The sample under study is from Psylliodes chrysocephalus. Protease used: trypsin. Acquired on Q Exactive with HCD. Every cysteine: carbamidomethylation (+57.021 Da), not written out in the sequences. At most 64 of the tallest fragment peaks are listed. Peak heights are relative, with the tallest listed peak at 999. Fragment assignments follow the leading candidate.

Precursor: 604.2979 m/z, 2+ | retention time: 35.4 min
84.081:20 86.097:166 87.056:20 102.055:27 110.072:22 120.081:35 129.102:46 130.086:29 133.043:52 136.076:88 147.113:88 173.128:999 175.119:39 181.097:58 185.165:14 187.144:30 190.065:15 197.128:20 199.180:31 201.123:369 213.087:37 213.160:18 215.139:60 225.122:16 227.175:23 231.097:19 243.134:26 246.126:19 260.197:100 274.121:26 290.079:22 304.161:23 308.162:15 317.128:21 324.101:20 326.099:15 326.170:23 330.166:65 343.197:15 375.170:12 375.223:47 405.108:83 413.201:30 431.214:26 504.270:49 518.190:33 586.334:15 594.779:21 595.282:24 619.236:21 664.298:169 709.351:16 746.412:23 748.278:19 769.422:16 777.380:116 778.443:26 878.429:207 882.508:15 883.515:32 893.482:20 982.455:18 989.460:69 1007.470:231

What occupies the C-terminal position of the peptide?
Lysine, K.

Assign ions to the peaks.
{"imm. K-NH3": 84.081, "imm. L/I": 86.097, "imm. E": 102.055, "y1-H2O": 129.102, "y1-NH3": 130.086, "imm. C(cam)": 133.043, "y1": 147.113, "a2": 173.128, "internal-TL-CO": 187.144, "internal-TL-H2O": 197.128, "b2": 201.123, "internal-ET-H2O": 213.087, "internal-TL": 215.139, "internal-LE-H2O": 225.122, "internal-ET": 231.097, "internal-LE": 243.134, "internal-LC-CO": 246.126, "y2": 260.197, "internal-LC": 274.121, "internal-CE": 290.079, "b3": 330.166, "internal-TLC": 375.170, "y3": 375.223, "internal-CED": 405.108, "b4-H2O": 413.201, "b4": 431.214, "y4": 504.270, "internal-LCED": 518.190, "y5": 664.298, "y6": 777.380, "y7": 878.429, "y8-H2O": 989.460, "y8": 1007.470}

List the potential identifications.
1) SLETLCEDIK 99%

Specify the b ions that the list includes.
b2, b3 and b4.

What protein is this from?
Uncharacterized protein (PSYICH_LOCUS5207, A0A9P0CP38), residues 62 to 71.